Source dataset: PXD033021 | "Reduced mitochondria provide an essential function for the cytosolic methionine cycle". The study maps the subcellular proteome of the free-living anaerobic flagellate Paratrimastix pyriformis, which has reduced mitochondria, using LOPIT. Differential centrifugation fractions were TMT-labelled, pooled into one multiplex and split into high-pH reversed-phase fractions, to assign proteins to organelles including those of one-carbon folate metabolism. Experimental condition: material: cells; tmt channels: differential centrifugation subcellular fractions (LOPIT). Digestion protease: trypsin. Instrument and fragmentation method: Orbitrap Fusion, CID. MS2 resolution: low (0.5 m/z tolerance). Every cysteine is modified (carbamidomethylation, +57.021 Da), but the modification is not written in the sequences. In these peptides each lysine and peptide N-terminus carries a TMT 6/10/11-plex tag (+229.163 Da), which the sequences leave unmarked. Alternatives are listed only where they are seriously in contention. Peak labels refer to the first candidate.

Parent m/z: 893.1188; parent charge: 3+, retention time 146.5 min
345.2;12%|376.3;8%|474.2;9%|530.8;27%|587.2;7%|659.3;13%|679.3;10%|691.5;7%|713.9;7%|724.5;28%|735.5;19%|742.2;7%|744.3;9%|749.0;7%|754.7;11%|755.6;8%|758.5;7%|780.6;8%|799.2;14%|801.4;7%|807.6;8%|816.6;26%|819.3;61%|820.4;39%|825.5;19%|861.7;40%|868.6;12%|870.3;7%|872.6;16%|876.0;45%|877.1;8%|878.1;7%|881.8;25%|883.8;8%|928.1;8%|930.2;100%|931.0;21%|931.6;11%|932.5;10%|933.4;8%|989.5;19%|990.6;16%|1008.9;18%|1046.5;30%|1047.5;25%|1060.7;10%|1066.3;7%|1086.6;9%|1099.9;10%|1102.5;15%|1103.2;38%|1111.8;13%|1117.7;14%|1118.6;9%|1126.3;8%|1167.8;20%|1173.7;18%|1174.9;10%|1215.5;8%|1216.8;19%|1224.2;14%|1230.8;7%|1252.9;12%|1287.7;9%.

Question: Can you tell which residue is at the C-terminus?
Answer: Arginine [R].

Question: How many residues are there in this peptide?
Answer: 22 residues long.

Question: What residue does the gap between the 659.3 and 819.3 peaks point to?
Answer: The distance between the peaks is 160.0, which fits the residue mass of cysteine (C) with carbamidomethylation, 160.0.

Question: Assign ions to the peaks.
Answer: 345.2 [y3]; 474.2 [y4]; 659.3 [y6]; 819.3 [y7]; 1046.5 [y9]; 1117.7 [y10]; 1230.8 [y11]; 1167.8 [y21++]; 989.5 [b7]; 1060.7 [b8]; 1173.7 [b9]; 1287.7 [b10]; 724.5 [b11++]; 816.6 [b13++]; 1102.5 [b18++]; 807.6 [b13-H2O++]; 930.2 [b15++ or y17++]; 820.4 [y7 13C]; 1047.5 [y9 13C]; 1118.6 [y10 13C]; 1174.9 [b9 13C]

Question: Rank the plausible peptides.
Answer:
1. NQFEAGLALNCLANICNAELGR - 99%

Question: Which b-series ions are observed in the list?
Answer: b7, b8, b9, b10, b11, b13 and b18.

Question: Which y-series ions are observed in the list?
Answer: y3, y4, y6, y7, y9, y10, y11 and y21.

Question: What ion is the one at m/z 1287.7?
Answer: That peak, m/z 1287.7, is b10: the first 10 residues (NQFEAGLALN), charge 1+.

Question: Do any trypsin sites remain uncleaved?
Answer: Zero.